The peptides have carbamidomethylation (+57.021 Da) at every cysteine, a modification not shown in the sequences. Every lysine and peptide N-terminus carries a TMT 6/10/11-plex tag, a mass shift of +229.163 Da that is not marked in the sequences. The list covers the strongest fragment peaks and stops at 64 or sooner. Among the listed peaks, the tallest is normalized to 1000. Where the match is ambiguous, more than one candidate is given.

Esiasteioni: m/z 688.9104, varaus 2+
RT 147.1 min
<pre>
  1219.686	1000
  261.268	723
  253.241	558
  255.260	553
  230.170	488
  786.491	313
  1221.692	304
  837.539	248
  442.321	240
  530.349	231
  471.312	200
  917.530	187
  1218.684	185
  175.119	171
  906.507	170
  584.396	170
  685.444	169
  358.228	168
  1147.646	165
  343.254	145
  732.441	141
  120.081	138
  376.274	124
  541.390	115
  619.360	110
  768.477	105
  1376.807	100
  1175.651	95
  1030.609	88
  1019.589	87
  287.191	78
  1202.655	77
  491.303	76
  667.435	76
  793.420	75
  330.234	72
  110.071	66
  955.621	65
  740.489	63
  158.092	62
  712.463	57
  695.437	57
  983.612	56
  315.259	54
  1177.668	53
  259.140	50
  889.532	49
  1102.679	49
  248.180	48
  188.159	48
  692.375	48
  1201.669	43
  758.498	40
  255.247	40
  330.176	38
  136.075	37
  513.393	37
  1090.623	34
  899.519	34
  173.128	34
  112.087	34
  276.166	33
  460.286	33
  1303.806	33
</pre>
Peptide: GAILTTMLATR
How sure: confident, 99%
Modified residues: only the fixed ones; Calculated mass: 1375.8060 Da; Precursor error: +0.2 ppm; Bond coverage: 10 of 10; Organism: Mytilus galloprovincialis; Residues the ladder does not order: none
Assigned peaks:
immonium R-NH3 112.087
y1-NH3 158.092
y1 175.119
intact tag 230.170
y2-NH3 259.140
y2 276.166
b1 287.191
y3-NH3 330.176
a2 330.234
b2 358.228
y4 460.286
b3 471.312
b4 584.396
b5-H2O 667.435
b5 685.444
y6 692.375
a6 758.498
b6-H2O 768.477
b6 786.491
y7 793.420
a7 889.532
b7-H2O 899.519
y8 906.507
b7 917.530
y9 1019.589
b8 1030.609
y10 1090.623
precursor 1376.807
Looks chimeric with: IVVPPLPGK (2+), giving y1 376.274, b2 442.321, y3 530.349, b3 541.390, y5 740.489, y6 837.539

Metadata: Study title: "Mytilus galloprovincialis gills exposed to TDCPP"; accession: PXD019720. Derived from Mytilus galloprovincialis. Recorded for this sample: run type: fraction series; material: gills; mixed conditions: control, solvent control (acetone) and TDCPP 10 µg/L at 7 and 28 days; extract: high pH reversed-phase peptide fraction; fraction: fraction 8. Enzyme: trypsin. Data were collected on LTQ Orbitrap Elite.